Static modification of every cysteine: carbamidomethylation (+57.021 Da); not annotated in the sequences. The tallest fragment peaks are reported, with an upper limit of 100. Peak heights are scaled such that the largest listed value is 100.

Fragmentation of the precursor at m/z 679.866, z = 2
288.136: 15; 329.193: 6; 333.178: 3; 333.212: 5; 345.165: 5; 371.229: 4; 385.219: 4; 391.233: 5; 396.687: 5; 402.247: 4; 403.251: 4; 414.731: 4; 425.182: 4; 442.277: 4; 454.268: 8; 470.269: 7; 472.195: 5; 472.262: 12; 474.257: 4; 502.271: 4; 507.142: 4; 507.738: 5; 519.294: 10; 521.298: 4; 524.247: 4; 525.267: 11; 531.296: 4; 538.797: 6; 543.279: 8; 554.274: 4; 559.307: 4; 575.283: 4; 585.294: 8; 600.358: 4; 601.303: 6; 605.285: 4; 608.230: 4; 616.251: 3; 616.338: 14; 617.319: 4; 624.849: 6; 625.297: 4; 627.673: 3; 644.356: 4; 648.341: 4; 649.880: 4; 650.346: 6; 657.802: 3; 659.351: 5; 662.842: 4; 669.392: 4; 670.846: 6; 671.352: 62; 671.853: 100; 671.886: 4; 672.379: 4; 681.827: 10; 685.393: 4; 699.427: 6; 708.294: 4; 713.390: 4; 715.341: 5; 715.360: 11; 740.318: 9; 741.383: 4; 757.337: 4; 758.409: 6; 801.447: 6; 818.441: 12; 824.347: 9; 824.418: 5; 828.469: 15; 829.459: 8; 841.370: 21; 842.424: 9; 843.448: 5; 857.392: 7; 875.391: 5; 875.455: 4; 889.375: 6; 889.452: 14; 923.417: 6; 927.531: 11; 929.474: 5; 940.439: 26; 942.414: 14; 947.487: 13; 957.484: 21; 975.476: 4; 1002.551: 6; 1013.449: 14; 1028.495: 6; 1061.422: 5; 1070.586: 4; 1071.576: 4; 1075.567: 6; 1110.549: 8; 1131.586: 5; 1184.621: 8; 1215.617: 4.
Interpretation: RAEIMNIEINR - 0.99
Modified residues: none
Formula: C56H99N19O18S
Backbone bonds with an ion: 9 of 10
Measured neutral mass: 1357.717 Da
Stretches of unproven order: R1-A2
Peak assignments:
402.25 y3
531.30 y4
758.41 y6
889.45 y7
1002.55 y8
1131.59 y9
470.27 b4
601.30 b5
715.36 b6
414.73 b7(2+)
957.48 b8
1070.59 b9
1184.62 b10
385.22 y3-NH3
741.38 y6-NH3
940.44 b8-NH3
329.19 a3
442.28 a4
670.85 precursor-H2O(2+)
671.35 precursor-NH3(2+)
472.26 int. IMNI
671.85 precursor-NH3(2+) iso1
Likely interfering peptide: EGVKEGLEWVSK [z=2] - y3 333.21, y4 519.29, b5 543.28, y5 648.34, b7 713.39, y7 818.44, b8 842.42, y8 947.49

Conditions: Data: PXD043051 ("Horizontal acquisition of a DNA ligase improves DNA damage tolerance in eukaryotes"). Sample origin: Adineta vaga. Sample details: material: whole animal soluble protein extract. Digest: trypsin. Data were collected on timsTOF Pro.